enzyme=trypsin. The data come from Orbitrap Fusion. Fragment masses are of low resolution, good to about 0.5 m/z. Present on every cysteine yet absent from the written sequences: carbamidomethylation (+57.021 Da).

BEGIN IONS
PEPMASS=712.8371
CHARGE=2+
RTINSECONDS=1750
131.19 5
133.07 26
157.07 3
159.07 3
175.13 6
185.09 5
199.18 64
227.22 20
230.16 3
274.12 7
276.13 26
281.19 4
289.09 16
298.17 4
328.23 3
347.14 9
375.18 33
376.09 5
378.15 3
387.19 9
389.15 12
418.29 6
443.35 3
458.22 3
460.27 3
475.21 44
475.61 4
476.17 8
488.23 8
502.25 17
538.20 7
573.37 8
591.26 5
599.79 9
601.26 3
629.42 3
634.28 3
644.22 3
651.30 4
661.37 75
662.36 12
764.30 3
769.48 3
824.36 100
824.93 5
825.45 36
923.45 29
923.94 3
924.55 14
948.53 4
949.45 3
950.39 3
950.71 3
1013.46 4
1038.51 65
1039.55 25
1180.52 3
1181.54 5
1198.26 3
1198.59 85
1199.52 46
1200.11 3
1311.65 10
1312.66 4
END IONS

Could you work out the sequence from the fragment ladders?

The neutral mass calculated from the precursor m/z 712.8371 and charge 2+ is 1423.660 Da.

Here is the y series, read from the C-terminus and starting from water plus a proton (19.018):
y1 175.13: +156.11 = R
y2 289.09: +113.96 = N
y3 418.29: +129.20 = E
y4 475.21: +56.92 = G
y5 661.37: +186.16 = W
y6 824.36: +162.99 = Y
y7 923.45: +99.09 = V
y8 1038.51: +115.06 = D
y9 1198.59: +160.08 = C(+57.02)
y10 1311.65: +113.06 = L/I
Gap between the last y ion and the whole peptide (MH+): 113.02 = L/I

b series, reading in from the N-terminus, initial value a proton (1.007):
b2 227.22: +226.21 = a gap that could be E + P, or L/I + L/I
b3 387.19: +159.97 = C(+57.02)
b4 502.25: +115.06 = D
b5 601.26: +99.01 = V
b6 764.30: +163.04 = Y

It matches LLCDVYWGENR, which is 1423.655 Da by calculation. Note that the steps do not separate L from I.

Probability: 0.99
Annotated peaks: {"157.07": "y1-H2O", "159.07": "imm W", "175.13": "y1", "199.18": "a2", "227.22": "b2", "289.09": "y2", "387.19": "b3", "418.29": "y3", "458.22": "y4-NH3", "475.21": "y4", "502.25": "b4", "573.37": "a5", "599.79": "y9++", "601.26": "b5", "644.22": "y5-NH3", "661.37": "y5", "662.36": "y5 13C", "764.30": "b6", "824.36": "y6", "923.45": "y7", "1038.51": "y8", "1039.55": "y8 13C", "1180.52": "y9-H2O", "1181.54": "y9-NH3", "1198.59": "y9", "1199.52": "y9 13C", "1311.65": "y10", "1312.66": "y10 13C"}